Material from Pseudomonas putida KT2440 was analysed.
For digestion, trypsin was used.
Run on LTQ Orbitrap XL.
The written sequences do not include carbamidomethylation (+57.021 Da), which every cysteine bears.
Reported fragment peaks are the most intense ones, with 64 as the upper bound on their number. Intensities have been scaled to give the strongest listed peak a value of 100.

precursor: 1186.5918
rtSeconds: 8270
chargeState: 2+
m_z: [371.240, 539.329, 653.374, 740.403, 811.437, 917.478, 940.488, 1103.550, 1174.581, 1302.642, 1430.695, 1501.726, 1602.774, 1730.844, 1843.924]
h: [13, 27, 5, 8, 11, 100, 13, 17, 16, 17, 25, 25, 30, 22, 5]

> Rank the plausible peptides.
1. VVDNTLQTAQQAYEASNPAPVR: almost certain, 99%

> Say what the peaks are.
371.240 = y3, 539.329 = y5, 653.374 = y6, 740.403 = y7, 811.437 = y8, 940.488 = y9, 1103.550 = y10, 1174.581 = y11, 1302.642 = y12, 1430.695 = y13, 1501.726 = y14, 1602.774 = y15, 1730.844 = y16, 1843.924 = y17

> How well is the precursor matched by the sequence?
Calculation gives m/z 1186.5957, hence an error of -3.3 ppm.

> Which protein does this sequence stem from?
Cell division protein FtsZ (ftsZ, Q59692), residues 326 to 347.

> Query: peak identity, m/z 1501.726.
Peak at m/z 1501.726, assigned y14: the last 14 residues (AQQAYEASNPAPVR), charge 1+.

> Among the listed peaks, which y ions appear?
y3, y5, y6, y7, y8, y9, y10, y11, y12, y13, y14, y15, y16 and y17.